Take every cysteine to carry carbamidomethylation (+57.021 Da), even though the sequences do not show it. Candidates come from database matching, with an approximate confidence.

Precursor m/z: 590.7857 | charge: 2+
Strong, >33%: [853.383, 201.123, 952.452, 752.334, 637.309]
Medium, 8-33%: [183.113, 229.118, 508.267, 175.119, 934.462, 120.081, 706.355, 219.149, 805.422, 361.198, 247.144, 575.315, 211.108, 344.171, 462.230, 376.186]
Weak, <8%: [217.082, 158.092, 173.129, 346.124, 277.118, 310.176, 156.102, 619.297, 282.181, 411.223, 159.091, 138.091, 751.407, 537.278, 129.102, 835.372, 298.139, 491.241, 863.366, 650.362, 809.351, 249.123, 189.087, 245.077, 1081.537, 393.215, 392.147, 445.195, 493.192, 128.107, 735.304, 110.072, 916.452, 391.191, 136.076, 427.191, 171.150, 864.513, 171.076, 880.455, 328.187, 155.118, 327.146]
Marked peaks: y1 +R = 175.119, y2 +W = 361.198, y3 +F = 508.267, y4 +E = 637.309, y5 +D = 752.334, y6 +T = 853.383, y6++ = 427.191, y7 +V = 952.452, b2 +EV = 229.118, b3 +V = 328.187, y1-NH3 = 158.092, y2-NH3 = 344.171, y3-NH3 = 491.241, y4-H2O = 619.297, y5-NH3 = 735.304, y6-H2O = 835.372, b2-H2O = 211.108, b3-H2O = 310.176, b4-H2O = 411.223, a2 = 201.123, TD-CO internal = 189.087, TD internal = 217.082, DE internal = 245.077, EF-CO internal = 249.123, EF internal = 277.118, TDE internal = 346.124, DEF internal = 392.147, VTDE internal = 445.195, TDEF internal = 493.192, F immonium = 120.081, W immonium = 159.091
Candidates:
1. EVVTDEFWR, very high
Modified residues: none
Theoretical neutral mass: 1179.5560 Da
Share of listed intensity explained: 72%
Bond coverage: 7 of 8
Source protein: Vitamin K-dependent protein Z (PROZ, P22891)
Position in protein: 75-83
Species: Homo sapiens
Neutral mass: 1179.557 Da
Order taken from the database: E1-V2

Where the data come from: This sample is of Homo sapiens origin. Tandem mass spectra were obtained by HCD.